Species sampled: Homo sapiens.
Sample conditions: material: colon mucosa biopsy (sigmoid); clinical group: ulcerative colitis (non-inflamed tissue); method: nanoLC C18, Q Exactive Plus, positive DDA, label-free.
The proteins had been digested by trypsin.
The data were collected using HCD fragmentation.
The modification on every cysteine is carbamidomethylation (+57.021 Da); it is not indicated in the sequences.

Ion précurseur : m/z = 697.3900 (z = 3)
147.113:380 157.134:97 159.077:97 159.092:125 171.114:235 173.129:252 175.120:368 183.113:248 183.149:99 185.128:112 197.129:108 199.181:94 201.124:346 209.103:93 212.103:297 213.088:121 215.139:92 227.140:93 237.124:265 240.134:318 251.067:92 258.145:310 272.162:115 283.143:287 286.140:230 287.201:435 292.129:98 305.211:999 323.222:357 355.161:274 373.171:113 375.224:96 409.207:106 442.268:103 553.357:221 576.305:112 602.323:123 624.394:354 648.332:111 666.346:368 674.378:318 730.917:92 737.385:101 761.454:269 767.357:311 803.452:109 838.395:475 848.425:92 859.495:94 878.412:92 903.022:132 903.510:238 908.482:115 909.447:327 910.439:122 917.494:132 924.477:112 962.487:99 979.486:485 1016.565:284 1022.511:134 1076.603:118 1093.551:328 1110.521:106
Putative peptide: N[Deamidated]GLSLAALKKALAAGGYDVEK
How sure: probable, 90%
PTMs: deamidation on N1
Elemental formula: C93H156N24O30
Theoretical neutral mass: 2089.1419 Da
Precursor error: +3.0 ppm
Bond coverage: 8 of 20
From protein: Histone H1.5 (H1-5, P16401)
Position in protein: 58-78
What each peak is: 838.395 y8+, 147.113 y1+, 1093.551 y11+, 767.357 y7+, 258.145 a3+, 355.161 b4-H2O+, 286.140 b3+, 1022.511 y10+, 602.323 y12-H2O++, 272.162 SLA internal, 373.171 b4+, 375.224 y3+, 859.495 y17++